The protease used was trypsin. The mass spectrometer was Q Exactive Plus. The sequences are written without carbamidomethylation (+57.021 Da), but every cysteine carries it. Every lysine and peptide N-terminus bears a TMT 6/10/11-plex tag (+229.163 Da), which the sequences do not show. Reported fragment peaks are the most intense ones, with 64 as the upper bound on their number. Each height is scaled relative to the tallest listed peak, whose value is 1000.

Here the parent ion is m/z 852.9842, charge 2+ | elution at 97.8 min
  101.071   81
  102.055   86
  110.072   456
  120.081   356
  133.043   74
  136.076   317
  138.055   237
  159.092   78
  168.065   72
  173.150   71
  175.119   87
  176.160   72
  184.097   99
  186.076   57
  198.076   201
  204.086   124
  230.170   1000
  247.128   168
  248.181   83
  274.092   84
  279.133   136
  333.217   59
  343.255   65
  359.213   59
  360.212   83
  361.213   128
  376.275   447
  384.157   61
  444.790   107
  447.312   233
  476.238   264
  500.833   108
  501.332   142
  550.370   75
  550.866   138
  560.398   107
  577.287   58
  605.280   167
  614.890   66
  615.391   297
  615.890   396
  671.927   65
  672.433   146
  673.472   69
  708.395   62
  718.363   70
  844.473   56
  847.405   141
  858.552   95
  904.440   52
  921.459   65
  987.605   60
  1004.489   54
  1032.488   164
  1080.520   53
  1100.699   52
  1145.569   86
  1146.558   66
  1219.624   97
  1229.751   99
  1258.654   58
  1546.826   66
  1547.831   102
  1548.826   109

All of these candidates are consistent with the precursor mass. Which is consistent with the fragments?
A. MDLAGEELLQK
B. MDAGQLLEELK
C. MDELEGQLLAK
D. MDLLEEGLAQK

C, peptide MDELEGQLLAK. Totals of matched b and y ions: 4 for A, 4 for B, 15 for C and 4 for D.

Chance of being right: 99%
Ion assignments: {"imm Q": 101.07, "imm E": 102.06, "whole tag": 230.17, "a1": 333.22, "b1": 361.21, "y1": 376.28, "y2": 447.31, "b2": 476.24, "y3": 560.40, "a3": 577.29, "b3": 605.28, "y4": 673.47, "b4": 718.36, "precursor-NH3²⁺": 844.47, "b5": 847.41, "y6": 858.55, "y7": 987.61, "a7": 1004.49, "b7": 1032.49, "y8": 1100.70, "b8": 1145.57, "b9": 1258.65}